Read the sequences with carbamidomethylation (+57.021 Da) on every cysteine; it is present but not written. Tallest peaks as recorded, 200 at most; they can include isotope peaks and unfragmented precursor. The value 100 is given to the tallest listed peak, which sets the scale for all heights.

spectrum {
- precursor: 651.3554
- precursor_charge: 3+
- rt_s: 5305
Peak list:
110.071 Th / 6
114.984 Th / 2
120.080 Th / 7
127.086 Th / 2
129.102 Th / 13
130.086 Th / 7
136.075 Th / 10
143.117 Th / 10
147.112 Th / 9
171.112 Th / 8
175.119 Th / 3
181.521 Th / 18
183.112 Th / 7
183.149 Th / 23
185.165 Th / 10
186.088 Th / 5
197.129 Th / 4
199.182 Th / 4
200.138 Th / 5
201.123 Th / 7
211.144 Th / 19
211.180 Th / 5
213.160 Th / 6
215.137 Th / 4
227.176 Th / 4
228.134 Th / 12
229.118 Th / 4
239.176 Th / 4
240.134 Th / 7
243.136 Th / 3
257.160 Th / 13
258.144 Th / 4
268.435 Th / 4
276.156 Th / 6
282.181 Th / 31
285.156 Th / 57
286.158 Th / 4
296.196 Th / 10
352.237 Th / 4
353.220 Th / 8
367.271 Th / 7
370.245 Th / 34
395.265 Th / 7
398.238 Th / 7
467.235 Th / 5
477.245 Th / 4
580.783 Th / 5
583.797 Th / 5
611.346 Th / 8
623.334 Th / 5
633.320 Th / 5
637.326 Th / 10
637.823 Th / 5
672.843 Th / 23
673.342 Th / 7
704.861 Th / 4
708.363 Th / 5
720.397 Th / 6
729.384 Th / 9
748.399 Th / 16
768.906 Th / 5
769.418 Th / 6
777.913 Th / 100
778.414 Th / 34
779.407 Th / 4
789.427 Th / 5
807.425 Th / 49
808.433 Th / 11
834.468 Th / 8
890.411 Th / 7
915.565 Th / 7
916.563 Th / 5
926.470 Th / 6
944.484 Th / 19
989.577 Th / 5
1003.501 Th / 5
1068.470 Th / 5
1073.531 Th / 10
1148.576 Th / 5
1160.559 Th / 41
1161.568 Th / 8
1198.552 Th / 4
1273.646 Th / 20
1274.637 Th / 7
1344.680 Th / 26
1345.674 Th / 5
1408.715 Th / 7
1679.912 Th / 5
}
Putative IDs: {"GGIGIPLALSEHPSFSLEK": "near certain"}
Modifications: none | Error: +1.5 ppm | Intensity explained: 73% | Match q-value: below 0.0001 | Source protein: Uncharacterized protein (TGME49_225230, S8GF15) | Organism: Toxoplasma gondii | Precursor neutral mass: 1951.044 Da
Peaks accounted for:
ion	m/z
y1	147.112
y2	276.156
y5	623.334
y7	807.425
y8	944.484
y9	1073.531
y10	1160.559
y10++	580.783
y11	1273.646
y11++	637.326
y12	1344.680
y12++	672.843
y13++	729.384
y14++	777.913
b3	228.134
b4	285.156
b5	398.238
y1-H2O	129.102
y1-NH3	130.086
y2-H2O	258.144
y8-H2O	926.470
y14-H2O++	768.906
a3	200.138
a4	257.160
a5	370.245
internal-GI-CO	143.117
internal-GI	171.112
internal-LS-H2O	183.112
internal-IP-CO	183.149
internal-LS	201.123
internal-IP	211.144
internal-LE-CO	215.137
internal-LE	243.136
internal-PLA	282.181
internal-IPLA	395.265
Imm-H	110.071
Imm-F	120.080
b4 isotope	286.158
y11++ isotope	637.823
y12++ isotope	673.342
y14++ isotope	778.414
y7 isotope	808.433
y10 isotope	1161.568
y12 isotope	1345.674

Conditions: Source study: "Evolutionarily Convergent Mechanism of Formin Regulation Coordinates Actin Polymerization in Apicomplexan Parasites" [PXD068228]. Sample origin: Toxoplasma gondii ME49. Sample conditions: strain: ME49; extract: in-gel tryptic digest. The digesting enzyme was trypsin. The data come from Orbitrap Eclipse.